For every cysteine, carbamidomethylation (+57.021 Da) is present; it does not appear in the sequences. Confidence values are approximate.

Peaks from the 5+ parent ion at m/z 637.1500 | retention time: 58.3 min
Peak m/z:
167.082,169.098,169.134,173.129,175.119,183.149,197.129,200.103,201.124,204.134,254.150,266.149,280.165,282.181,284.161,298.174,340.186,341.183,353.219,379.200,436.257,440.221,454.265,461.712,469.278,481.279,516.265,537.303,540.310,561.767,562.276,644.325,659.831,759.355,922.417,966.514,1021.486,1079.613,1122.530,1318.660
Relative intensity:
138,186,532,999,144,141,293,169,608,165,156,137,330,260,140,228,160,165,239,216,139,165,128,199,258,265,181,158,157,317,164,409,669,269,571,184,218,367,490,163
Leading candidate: SLASITVPLESIKPSNILPVTVYDQHGFR (prob. 0.90)
Chemical formula: C145H233N37O43
Theoretical neutral mass: 3180.7183 Da
Explained intensity: 68%
Cleavages seen: 9 of 28
Species: Homo sapiens
Observed mass: 3180.714 Da
Order taken from the database: S1-L2, A3-L18, P19-V20, H26-F28
Peaks accounted for:
ion	m/z
int(VP-CO)	169.134
a2	173.129
y1	175.119
int(VP)	197.129
b2	201.124
b3-H2O	254.150
int(TVP-H2O)	280.165
int(TVP)	298.174
int(PLE)	340.186
b4-H2O	341.183
y11+++	440.221
b5-H2O	454.265
y7++	461.712
y4	516.265
y9++	561.767
y5	644.325
y11++	659.831
y6	759.355
y7	922.417
y8	1021.486
y9	1122.530
y11	1318.660

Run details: The sample was sourced from Homo sapiens. For these spectra the fragmentation method was HCD.